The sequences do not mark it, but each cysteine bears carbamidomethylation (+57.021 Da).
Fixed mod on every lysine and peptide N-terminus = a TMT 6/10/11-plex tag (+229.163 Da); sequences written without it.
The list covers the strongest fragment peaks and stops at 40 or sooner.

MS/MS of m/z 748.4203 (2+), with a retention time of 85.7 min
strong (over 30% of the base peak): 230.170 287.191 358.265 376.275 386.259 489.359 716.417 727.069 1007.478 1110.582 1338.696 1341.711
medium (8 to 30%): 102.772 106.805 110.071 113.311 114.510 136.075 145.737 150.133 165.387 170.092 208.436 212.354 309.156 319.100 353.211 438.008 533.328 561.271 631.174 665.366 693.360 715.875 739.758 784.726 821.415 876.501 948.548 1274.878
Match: GVFCAGADLK
Match confidence: very strong
Elemental formula: C61[13C]8H112N14[15N]2O18S
Error: -0.7 ppm
Intensity explained: 49%
Bond coverage: 7 of 9
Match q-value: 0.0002
Protein match: Enoyl-CoA hydratase domain containing 2 (ECHDC2, A0ABI7ZC36)
Residues: 92-101
Residues the ladder does not order: A5-G6, A7-D8
Explained peaks:
mz,ion
230.170,tag ion
1007.478,b8
489.359,y2
376.275,y1
386.259,b2
358.265,a2
1110.582,y8
287.191,b1
693.360,b4
533.328,b3
821.415,b6
665.366,a4

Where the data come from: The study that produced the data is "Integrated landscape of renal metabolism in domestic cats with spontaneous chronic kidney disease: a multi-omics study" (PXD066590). Source species: Felis catus. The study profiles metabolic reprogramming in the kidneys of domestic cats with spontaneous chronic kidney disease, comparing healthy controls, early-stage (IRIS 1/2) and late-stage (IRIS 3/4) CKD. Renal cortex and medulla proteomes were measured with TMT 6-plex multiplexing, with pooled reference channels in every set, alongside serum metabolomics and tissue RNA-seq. The proteins underwent trypsin digestion. Acquisition instrument: Orbitrap Fusion Lumos.